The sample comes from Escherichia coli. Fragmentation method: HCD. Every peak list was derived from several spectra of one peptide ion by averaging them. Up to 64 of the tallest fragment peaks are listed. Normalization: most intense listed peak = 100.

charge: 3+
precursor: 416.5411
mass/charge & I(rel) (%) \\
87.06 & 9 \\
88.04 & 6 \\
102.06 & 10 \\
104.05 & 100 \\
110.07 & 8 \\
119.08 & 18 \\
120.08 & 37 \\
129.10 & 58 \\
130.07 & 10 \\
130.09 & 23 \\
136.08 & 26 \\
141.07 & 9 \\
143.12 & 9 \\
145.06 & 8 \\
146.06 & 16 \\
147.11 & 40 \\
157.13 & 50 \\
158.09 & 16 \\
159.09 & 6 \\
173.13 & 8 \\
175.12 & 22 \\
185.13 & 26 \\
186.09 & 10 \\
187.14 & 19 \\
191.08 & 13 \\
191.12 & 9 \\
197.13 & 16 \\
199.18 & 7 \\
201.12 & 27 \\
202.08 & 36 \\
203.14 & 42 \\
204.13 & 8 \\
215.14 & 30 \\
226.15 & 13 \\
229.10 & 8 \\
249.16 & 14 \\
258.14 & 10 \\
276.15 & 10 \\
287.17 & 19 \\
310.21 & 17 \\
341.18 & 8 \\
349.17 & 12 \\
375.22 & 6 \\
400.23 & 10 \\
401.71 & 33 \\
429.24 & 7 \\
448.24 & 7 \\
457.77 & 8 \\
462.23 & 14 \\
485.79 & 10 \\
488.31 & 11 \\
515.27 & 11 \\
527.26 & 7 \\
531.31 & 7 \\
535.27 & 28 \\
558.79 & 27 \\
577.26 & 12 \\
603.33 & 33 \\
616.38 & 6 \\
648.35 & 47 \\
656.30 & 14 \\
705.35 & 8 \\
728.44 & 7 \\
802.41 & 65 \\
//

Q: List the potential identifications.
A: MSGGLPKDWEK [firm, 99%]

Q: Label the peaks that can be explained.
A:
* 104.05 = imm. M
* 802.41 = y6
* 129.10 = y1-H2O
* 147.11 = y1
* 202.08 = internal SGG
* 401.71 = y6^2
* 558.79 = y10^2
* 130.09 = y1-NH3
* 656.30 = internal PKDWE
* 462.23 = y3
* 191.08 = a2
* 577.26 = y4
* 515.27 = y9^2
* 102.06 = imm. E
* 276.15 = y2
* 258.14 = y2-H2O
* 341.18 = internal PKD
* 705.35 = y5
* 527.26 = internal PKDW
* 159.09 = imm. W
* 88.04 = imm. D